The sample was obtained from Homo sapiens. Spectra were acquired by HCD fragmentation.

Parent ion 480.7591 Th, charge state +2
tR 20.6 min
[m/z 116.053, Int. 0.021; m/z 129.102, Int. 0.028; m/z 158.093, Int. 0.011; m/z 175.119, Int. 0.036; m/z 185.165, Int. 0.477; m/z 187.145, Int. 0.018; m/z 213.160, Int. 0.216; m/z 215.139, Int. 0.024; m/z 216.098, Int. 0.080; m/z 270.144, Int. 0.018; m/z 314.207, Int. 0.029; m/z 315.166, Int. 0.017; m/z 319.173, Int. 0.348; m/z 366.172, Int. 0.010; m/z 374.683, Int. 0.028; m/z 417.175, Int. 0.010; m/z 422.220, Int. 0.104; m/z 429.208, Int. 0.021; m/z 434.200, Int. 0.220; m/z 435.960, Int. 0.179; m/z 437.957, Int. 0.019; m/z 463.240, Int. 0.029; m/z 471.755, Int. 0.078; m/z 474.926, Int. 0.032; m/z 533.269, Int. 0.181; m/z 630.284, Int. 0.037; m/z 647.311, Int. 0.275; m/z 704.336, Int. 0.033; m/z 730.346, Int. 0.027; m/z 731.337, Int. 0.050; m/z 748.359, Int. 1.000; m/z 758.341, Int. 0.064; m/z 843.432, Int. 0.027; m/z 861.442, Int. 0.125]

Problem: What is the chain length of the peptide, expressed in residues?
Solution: Residue count: 9.

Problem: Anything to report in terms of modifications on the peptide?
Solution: Nope.

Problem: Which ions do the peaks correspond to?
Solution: 158.093 = y1-17, 175.119 = y1, 185.165 = a2, 187.145 = internal LT-28, 213.160 = b2, 215.139 = internal LT, 216.098 = internal TN, 314.207 = b3, 315.166 = internal TNV, 319.173 = y3, 366.172 = y7-17^2, 374.683 = y7^2, 417.175 = y4-17, 422.220 = y8-18^2, 434.200 = y4, 471.755 = precursor-18^2, 533.269 = y5, 630.284 = y6-17, 647.311 = y6, 730.346 = y7-18, 731.337 = y7-17, 748.359 = y7, 843.432 = y8-18, 861.442 = y8

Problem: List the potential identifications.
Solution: VLTNVDGSR
How sure: 0.99

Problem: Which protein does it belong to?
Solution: DENN domain-containing protein 2D (DENND2D, Q9H6A0), residues 125 to 133.